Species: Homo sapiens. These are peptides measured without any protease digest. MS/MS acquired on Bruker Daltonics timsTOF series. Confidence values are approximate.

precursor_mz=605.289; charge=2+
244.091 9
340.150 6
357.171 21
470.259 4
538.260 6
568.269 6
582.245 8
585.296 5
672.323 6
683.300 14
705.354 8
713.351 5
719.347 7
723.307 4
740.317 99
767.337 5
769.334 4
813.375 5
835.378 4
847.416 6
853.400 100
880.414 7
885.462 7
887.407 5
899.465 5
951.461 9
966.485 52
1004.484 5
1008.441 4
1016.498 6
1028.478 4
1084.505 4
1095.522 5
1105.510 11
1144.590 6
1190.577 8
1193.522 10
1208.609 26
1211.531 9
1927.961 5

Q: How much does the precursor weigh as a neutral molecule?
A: 1208.563 Da = 2 × (m/z − 1.00728).

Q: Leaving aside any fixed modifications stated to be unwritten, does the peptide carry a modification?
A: No reportable modification.

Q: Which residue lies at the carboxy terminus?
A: Tyrosine (Y)

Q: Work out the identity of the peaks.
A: 582.245 y4 | 683.300 y5 +T | 740.317 y6 +G | 853.400 y7 +L | 966.485 y8 +I | 1095.522 y9 +E | 244.091 b2 +NE | 357.171 b3 +I | 470.259 b4 +L | 1028.478 b9 | 835.378 y7-H2O | 340.150 b3-NH3

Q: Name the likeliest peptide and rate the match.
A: NEILGTERDY (secure, 99%)

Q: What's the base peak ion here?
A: mz=853.400; ion=y7; description=the last 7 residues (LGTERDY), charge 1+

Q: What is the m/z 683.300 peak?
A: What appears at m/z 683.300 is y5, namely the last 5 residues (TERDY), charge 1+.